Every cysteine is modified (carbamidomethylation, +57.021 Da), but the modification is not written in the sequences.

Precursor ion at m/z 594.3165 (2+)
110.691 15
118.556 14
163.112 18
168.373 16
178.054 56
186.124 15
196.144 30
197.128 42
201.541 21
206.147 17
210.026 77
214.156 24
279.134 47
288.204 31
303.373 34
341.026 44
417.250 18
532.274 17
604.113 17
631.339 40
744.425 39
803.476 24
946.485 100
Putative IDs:
* QLSDLVDEIR, 0.99
Formula: C50H86N14O19
Calculated monoisotopic mass: 1186.6194 Da
Precursor mass error: -0.8 ppm
Bonds covered: 6 of 9
Precursor neutral mass: 1186.618 Da
Residues the ladder does not order: Q1-L2, S3-D4, I9-R10
Matched peaks: 288.204 y2 +IR | 417.250 y3 +E | 532.274 y4 +D | 631.339 y5 +V | 744.425 y6 +L | 946.485 y8 +SD | 214.156 a2

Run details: Protease used: trypsin. Peptides were fragmented with HCD and the spectra were recorded on Q Exactive.